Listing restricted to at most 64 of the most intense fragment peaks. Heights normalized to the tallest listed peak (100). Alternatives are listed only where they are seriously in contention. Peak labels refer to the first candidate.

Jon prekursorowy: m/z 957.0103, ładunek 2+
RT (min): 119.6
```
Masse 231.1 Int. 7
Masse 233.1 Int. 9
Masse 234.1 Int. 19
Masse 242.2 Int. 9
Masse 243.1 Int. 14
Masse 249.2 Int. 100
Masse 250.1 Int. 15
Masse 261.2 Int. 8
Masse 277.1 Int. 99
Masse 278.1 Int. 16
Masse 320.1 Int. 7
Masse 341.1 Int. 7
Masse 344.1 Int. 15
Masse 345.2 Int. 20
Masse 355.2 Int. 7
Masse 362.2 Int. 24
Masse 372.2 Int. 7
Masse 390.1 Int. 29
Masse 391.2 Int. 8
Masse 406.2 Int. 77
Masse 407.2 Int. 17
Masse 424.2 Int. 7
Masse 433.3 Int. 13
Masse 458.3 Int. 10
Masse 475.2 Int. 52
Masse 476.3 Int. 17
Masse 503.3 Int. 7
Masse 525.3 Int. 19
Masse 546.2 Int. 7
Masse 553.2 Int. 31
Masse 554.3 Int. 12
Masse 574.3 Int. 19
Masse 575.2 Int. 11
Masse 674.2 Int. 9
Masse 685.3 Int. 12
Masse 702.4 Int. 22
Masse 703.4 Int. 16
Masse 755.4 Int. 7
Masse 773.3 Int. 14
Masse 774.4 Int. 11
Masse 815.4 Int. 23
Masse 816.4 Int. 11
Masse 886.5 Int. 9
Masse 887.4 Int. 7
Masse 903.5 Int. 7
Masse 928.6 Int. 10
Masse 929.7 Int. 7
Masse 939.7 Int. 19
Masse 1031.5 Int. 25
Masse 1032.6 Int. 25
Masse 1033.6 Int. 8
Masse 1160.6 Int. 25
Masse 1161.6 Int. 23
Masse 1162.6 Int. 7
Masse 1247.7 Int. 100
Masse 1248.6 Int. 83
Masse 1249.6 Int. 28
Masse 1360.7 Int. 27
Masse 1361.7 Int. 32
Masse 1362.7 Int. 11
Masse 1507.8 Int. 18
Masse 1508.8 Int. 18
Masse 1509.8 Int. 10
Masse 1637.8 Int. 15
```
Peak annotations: y2+ +SK 234.1, y3+ +Q 362.2, y4+ +L 475.2, y5+ +V 574.3, y6+ +Q 702.4, y7+ +I 815.4, y8+ +I 928.6, y9+ +C 1031.5, y10+ +E 1160.6, y11+ +S 1247.7, y12+ +I 1360.7, y13+ +F 1507.8, b2+ +YL 277.1, b3+ +E 406.2, b4+ +F 553.2, y3-H2O+ 344.1, y3-NH3+ 345.2, y6-NH3+ 685.3, a2+ 249.2, a4+ 525.3, b3+ isotope 407.2, y4+ isotope 476.3, b4+ isotope 554.3, y7+ isotope 816.4, y8+ isotope 929.7, y10+ isotope 1161.6, y11+ isotope 1248.6, y13+ isotope 1508.8
Candidate sequences:
1) YLEFISECIIQVLQSK, probability 0.99
PTMs: none; Molecular formula: C88H141N19O26S; Calculated mass: 1912.0016 Da; Mass error: +2.3 ppm; Bonds covered: 13 of 15; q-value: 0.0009; Source protein: Myoglobin (MB, P02144); Location: 104-119; Protein's organism: Homo sapiens

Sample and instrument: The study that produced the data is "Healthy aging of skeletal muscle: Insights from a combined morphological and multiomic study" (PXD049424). This one is from Homo sapiens. Sample details: material: skeletal muscle biopsy; clinical group: healthy (no neuromuscular disorder); extract: whole tissue protein lysate, tryptic digest. The enzyme used for digestion was trypsin. Data were collected with HCD fragmentation on Orbitrap Fusion Lumos. The fragment scans are low resolution (about ±0.5 m/z).